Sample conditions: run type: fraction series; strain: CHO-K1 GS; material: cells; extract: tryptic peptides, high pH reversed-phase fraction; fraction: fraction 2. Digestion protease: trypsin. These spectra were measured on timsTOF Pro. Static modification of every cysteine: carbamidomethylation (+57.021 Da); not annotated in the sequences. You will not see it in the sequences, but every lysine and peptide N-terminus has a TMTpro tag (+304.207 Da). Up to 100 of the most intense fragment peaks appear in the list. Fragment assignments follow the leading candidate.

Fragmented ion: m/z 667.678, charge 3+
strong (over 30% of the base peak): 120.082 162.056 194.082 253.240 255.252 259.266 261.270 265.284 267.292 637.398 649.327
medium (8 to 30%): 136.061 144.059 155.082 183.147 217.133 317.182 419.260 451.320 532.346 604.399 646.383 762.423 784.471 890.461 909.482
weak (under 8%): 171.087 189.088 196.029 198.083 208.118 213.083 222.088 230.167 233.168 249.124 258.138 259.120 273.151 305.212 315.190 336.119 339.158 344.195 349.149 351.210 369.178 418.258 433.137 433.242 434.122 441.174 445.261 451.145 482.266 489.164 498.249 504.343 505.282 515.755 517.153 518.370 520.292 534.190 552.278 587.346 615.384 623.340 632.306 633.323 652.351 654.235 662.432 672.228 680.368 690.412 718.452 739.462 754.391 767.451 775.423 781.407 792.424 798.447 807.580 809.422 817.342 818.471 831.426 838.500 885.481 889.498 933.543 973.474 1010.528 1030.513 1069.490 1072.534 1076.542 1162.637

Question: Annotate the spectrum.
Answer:
- 552.278: y4
- 649.327: y5
- 762.423: y6
- 909.482: y7
- 1010.528: y8
- 419.260: b1
- 532.346: b2
- 646.383: b3
- 775.423: b4
- 890.461: b5
- 632.306: y5-17
- 973.474: b6-18
- 504.343: a2
- 505.282: internal FLPF
- 120.082: imm(F)
- 305.212: cleaved tag

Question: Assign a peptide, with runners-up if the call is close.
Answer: NLNEDTTFLPFTRE (almost certain, 99%)

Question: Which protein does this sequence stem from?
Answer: Thimet oligopeptidase (Thop1, A0A9J7JTR1), residues 193 to 206 (not unique: other genes encoding it, 1).